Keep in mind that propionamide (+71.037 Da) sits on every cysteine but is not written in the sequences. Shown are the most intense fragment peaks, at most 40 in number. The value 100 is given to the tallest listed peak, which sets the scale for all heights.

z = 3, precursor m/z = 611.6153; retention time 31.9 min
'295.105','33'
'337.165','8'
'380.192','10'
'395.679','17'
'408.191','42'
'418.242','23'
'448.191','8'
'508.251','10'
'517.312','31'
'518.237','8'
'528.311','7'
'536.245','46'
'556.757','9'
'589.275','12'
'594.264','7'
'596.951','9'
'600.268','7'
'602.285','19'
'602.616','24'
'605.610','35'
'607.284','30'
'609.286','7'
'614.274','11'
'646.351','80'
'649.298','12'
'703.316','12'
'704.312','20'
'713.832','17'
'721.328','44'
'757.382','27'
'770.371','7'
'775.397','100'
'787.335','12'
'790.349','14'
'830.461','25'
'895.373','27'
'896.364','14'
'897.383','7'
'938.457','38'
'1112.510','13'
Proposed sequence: [Formyl]-HELQANCYEEVKDR (fairly high)
Mods: formylation on the N-terminus
Calculated mass: 1831.8159 Da
Error: +4.4 ppm
Residues whose order the peaks leave open: H1-E2, K12-R14
Fragment ions:
* 295.105 = b2
* 380.192 = a3
* 408.191 = b3
* 418.242 = y3
* 448.191 = b7++
* 508.251 = a4
* 517.312 = y4
* 518.237 = b4-H2O
* 536.245 = b4
* 556.757 = y8++
* 589.275 = b5-H2O
* 605.610 = precursor-H2O+++
* 607.284 = b5
* 646.351 = y5
* 649.298 = y10++
* 703.316 = b6-H2O
* 704.312 = b6-NH3
* 721.328 = b6
* 757.382 = y6-H2O
* 775.397 = y6
* 895.373 = b7
* 938.457 = y7
* 1112.510 = y8

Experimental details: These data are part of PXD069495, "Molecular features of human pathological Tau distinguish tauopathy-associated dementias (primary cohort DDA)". Species: Homo sapiens. Experimental condition: material: cerebral cortex; clinical group: chronic traumatic encephalopathy; extract: sarkosyl-insoluble fraction. Digest: trypsin. Spectra were acquired on timsTOF Pro.